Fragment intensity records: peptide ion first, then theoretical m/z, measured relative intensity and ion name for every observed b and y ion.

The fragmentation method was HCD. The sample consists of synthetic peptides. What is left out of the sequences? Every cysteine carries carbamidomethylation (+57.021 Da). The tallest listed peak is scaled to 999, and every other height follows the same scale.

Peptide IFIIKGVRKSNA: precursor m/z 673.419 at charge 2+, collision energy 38
261.160 (I=999) b2
374.244 (I=223) b3
419.225 (I=40) y4
430.259 (I=97) y8²⁺
486.801 (I=100) y9²⁺
543.343 (I=79) y10²⁺
616.877 (I=91) y11²⁺
731.416 (I=592) y7
859.511 (I=586) y8
972.595 (I=495) y9
1085.679 (I=232) y10

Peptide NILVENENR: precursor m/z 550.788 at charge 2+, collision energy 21
175.119 (I=10) y1
228.134 (I=743) b2
289.162 (I=31) y2
331.149 (I=4) y5²⁺
341.218 (I=439) b3
380.683 (I=7) y6²⁺
418.204 (I=20) y3
437.225 (I=148) y7²⁺
440.287 (I=148) b4
493.767 (I=35) y8²⁺
532.247 (I=100) y4
569.329 (I=27) b5
661.290 (I=407) y5
683.372 (I=4) b6
760.358 (I=571) y6
812.415 (I=7) b7
873.442 (I=999) y7
926.458 (I=3) b8
986.527 (I=3) y8

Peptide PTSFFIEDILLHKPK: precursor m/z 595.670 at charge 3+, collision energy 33
147.113 (I=356) y1
199.108 (I=557) b2
244.166 (I=999) y2
255.163 (I=99) y4²⁺
286.140 (I=123) b3
311.705 (I=72) y5²⁺
368.247 (I=102) y6²⁺
372.261 (I=631) y3
424.789 (I=67) y7²⁺
433.208 (I=265) b4
482.303 (I=60) y8²⁺
509.319 (I=519) y4
546.824 (I=126) y9²⁺
580.277 (I=498) b5
603.366 (I=197) y10²⁺
622.404 (I=514) y5
676.900 (I=382) y11²⁺
693.361 (I=340) b6
707.374 (I=44) b12²⁺
735.488 (I=554) y6
750.435 (I=278) y12²⁺
793.951 (I=543) y13²⁺
822.403 (I=99) b7
844.475 (I=454) y14²⁺
848.572 (I=151) y7
937.430 (I=585) b8
1050.514 (I=147) b9
1092.641 (I=391) y9
1205.725 (I=200) y10
1352.794 (I=110) y11

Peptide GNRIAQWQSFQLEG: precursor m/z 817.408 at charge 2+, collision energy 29
205.082 (I=172) y2
318.166 (I=376) y3
328.173 (I=209) b3
441.257 (I=354) b4
446.225 (I=162) y4
512.294 (I=473) b5
521.265 (I=181) b9²⁺
594.799 (I=248) b10²⁺
640.353 (I=678) b6
658.828 (I=313) b11²⁺
715.370 (I=497) b12²⁺
826.432 (I=536) b7
954.490 (I=999) b8
1041.522 (I=603) b9
1188.591 (I=717) b10
1316.649 (I=969) b11
1429.734 (I=230) b12

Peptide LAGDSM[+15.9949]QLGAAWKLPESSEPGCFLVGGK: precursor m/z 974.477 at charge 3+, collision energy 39
147.113 (I=184) y1
185.128 (I=381) b2
204.134 (I=263) y2
242.150 (I=279) b3
261.156 (I=999) y3
357.177 (I=120) b4
360.224 (I=648) y4
444.209 (I=49) b5
467.744 (I=41) y9²⁺
473.308 (I=288) y5
591.244 (I=71) b6
620.377 (I=184) y6
719.303 (I=131) b7
732.345 (I=41) y14²⁺
780.407 (I=77) y7
832.387 (I=48) b8
837.429 (I=118) y8
934.482 (I=759) y9
960.445 (I=29) b10
1031.483 (I=30) b11
1045.522 (I=40) y20²⁺
1063.524 (I=57) y10
1150.556 (I=63) y11
1217.562 (I=23) b12
1237.588 (I=73) y12
1366.631 (I=25) y13
1463.683 (I=182) y14
1576.768 (I=34) y15